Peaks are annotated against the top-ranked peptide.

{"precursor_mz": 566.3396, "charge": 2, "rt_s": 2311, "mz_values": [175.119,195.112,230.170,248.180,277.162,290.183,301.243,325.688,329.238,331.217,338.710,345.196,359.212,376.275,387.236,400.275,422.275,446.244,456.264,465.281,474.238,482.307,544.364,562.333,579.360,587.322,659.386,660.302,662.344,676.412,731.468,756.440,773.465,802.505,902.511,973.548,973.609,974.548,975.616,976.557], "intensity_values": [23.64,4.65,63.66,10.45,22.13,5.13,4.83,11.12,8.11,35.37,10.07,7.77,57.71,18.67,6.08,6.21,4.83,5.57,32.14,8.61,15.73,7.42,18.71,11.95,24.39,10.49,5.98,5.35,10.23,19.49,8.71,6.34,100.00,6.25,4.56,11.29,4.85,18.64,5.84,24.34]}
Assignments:
175.12  y1 +R
482.31  y4 +PPI
579.36  y5 +P
290.18  y5++
676.41  y6 +P
338.71  y6++
773.47  y7 +P
387.24  y7++
359.21  b1 +[TMT6plex]-E
456.26  b2 +P
465.28  y4-NH3
562.33  y5-NH3
659.39  y6-NH3
756.44  y7-NH3
331.22  a1
195.11  internal-PP
230.17  tag ion
Top candidate: [TMT6plex]-EPPPPPIR
Confidence: 0.99
Mods: a TMT 6/10/11-plex tag on the N-terminus
Backbone bonds with an ion: 5 of 7
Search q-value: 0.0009
Precursor neutral mass: 1130.665 Da

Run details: Sampled organism(s): Drosophila melanogaster. Protease for the digest: trypsin. Fragmentation by HCD; spectra measured on Orbitrap Fusion.